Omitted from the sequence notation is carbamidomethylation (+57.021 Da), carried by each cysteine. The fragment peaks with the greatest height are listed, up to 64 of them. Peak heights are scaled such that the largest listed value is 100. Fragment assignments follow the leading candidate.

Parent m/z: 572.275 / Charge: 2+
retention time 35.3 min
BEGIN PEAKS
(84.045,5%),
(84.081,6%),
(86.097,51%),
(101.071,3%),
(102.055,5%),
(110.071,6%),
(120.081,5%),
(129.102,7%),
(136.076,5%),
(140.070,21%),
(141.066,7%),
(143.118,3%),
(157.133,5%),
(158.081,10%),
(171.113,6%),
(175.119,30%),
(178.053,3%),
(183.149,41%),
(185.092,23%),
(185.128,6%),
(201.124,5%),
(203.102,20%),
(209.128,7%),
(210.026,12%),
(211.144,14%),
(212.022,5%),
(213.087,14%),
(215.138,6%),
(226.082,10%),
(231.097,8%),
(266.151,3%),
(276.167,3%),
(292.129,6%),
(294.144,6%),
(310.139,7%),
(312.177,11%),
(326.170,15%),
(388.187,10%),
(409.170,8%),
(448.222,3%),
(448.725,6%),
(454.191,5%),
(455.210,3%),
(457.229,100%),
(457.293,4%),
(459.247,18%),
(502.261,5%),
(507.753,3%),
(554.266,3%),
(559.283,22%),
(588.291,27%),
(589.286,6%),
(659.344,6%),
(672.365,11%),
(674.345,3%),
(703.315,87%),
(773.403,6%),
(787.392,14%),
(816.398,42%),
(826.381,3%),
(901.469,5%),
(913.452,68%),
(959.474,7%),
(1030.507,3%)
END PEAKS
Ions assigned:
mz,ion
175.119,y1 +R
312.177,y2 +H
459.247,y3 +F
588.291,y4 +E
703.315,y5 +D
816.398,y6 +L
913.452,y7 +P
457.229,y7^2
507.753,y8^2 +T
231.097,b2 +ET
448.222,y7-H2O^2
213.087,b2-H2O
310.139,b3-H2O
102.055,a1
203.102,a2
183.149,internal-PL-CO
211.144,internal-PL
326.170,internal-PLD
455.210,internal-PLDE
84.045,imm(E-H2O)
86.097,imm(L/I)
110.071,imm(H)
120.081,imm(F)
Proposed peptides: {"ETPLDEFHR": "firm, 99%"}
Mods: none; Chemical formula: C50H74N14O17; Monoisotopic mass: 1142.5356 Da; Share of listed intensity explained: 67%; Backbone bonds with an ion: 8 of 8; Source protein: Protein translocase subunit SecA (secA, A0A9R0NSB5); Position in protein: 699-707; Taxon: Amycolatopsis mediterranei; Observed mass: 1142.535 Da

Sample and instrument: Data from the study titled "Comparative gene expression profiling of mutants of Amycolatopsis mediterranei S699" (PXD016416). This one is from Amycolatopsis mediterranei S699. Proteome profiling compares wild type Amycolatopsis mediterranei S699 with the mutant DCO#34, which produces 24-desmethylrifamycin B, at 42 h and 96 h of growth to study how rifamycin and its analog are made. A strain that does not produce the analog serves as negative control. Sample details: material: cells. Proteins were subjected to digestion with trypsin. Acquisition instrument: Q Exactive.